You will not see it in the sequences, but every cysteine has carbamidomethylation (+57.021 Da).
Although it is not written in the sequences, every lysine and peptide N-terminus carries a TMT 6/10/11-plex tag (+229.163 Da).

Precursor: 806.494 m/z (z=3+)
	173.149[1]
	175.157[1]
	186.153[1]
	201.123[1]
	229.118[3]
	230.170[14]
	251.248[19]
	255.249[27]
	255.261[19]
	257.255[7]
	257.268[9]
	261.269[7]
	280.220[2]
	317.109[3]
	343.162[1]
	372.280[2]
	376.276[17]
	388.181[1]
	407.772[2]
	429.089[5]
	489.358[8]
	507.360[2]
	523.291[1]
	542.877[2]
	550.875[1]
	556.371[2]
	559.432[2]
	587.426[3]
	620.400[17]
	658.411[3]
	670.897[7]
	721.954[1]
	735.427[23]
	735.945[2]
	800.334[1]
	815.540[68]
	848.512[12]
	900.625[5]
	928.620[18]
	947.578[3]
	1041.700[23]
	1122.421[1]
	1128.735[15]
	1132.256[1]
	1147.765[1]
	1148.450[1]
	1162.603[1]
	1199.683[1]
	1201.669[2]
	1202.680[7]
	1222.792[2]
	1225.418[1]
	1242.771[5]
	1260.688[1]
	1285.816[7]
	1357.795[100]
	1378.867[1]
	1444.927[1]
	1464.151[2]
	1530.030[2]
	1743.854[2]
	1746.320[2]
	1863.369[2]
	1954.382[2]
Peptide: KLDILSNDLVIN[Deamidated]MIK
Confidence: likely
Could also be: KLDILSNDLVIN[Deamidated]MLK, long shot
Measured neutral mass: 2416.460 Da
Assigned peaks for the leading candidate: int(LS) (201.123); int(LD) (229.118); whole tag (230.170); int(SND) (317.109); int(NDL) (343.162); y1 (376.276); y2 (489.358); a1 (559.432); b1 (587.426); y3 (620.400); b8-NH3²⁺ (670.897); y4 (735.427); b9²⁺ (735.945); b3 (815.540); y5 (848.512); a4 (900.625); b4 (928.620); y6 (947.578); b5 (1041.700); b6 (1128.735); b7 (1242.771); b8 (1357.795)

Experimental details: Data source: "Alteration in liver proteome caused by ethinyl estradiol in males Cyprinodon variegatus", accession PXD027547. Organism of origin: Cyprinodon variegatus. Conditions of this sample: run type: fraction series; material: liver; sex: male; TMT mix: 5 ethinyl estradiol 100 ng/L pools and 5 solvent control (DMSO) pools; time: 7 days exposure. The enzyme used for digestion was trypsin. Note that the instrument was LTQ Orbitrap Elite.